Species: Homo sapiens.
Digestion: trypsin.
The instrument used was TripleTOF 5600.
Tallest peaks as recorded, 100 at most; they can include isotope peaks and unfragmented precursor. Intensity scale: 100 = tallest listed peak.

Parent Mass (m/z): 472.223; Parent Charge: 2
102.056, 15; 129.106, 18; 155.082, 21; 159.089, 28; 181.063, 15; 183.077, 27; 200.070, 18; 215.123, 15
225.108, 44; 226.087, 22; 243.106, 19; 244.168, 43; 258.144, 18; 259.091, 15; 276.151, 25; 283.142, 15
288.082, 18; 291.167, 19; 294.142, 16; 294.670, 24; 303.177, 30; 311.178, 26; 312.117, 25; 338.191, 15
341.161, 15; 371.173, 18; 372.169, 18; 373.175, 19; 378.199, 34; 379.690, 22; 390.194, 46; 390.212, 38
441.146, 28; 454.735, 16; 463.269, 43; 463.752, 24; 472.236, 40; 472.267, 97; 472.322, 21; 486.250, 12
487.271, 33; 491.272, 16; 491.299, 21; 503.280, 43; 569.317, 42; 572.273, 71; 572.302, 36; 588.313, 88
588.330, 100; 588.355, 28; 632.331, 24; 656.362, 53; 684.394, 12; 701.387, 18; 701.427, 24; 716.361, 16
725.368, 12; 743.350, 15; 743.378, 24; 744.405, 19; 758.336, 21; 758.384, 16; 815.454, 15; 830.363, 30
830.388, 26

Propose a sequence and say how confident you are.
[Gln->pyro-Glu]-QAEELNEK
Assignment confidence: 0.98

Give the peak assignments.
- 102.056: immonium E
- 155.082: a2
- 183.077: b2
- 258.144: y2-H2O
- 276.151: y2
- 312.117: b3
- 373.175: y3-NH3
- 390.194: y3
- 486.250: y4-NH3
- 503.280: y4
- 632.331: y5
- 743.350: y6-H2O